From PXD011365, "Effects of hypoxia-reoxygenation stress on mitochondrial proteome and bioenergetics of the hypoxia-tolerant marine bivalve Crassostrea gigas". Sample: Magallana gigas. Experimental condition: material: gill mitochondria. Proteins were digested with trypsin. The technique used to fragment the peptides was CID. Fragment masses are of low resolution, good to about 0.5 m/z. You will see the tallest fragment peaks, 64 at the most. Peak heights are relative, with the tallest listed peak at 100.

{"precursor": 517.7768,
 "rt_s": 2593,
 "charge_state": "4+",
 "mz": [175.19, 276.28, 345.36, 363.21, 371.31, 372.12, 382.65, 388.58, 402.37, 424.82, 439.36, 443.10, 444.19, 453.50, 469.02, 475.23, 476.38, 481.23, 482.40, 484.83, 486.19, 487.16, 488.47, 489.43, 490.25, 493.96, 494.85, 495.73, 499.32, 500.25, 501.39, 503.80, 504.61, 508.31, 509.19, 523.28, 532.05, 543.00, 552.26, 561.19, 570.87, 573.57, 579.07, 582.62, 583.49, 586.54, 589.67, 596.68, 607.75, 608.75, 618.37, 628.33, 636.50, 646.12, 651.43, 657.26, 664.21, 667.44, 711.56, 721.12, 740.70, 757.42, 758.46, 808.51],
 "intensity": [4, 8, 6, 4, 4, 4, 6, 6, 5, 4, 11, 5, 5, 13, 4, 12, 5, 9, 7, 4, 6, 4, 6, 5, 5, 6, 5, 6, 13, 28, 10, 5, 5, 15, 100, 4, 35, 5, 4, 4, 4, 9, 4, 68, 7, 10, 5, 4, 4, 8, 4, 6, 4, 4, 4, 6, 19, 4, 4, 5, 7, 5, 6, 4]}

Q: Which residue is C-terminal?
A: R, that is, arginine.

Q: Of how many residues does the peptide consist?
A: A total of 17 residues.

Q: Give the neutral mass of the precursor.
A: 2067.078 Da, i.e. (m/z − 1.00728) × 4.

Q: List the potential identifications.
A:
#1 VKETLGNYTLRYPTEQR: 98%

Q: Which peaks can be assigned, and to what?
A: y1 (175.19) | b8^2 (453.50) | y7^2 or y11-H2O^3 (475.23) | y11^3 (481.23) | y12^3 (500.25) | y8^2 (532.05) | y9-H2O^2 (573.57) | y9^2 (582.62) | b6 (628.33) | y10^2 (664.21)

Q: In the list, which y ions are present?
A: y1, y8, y9, y10, y11 and y12.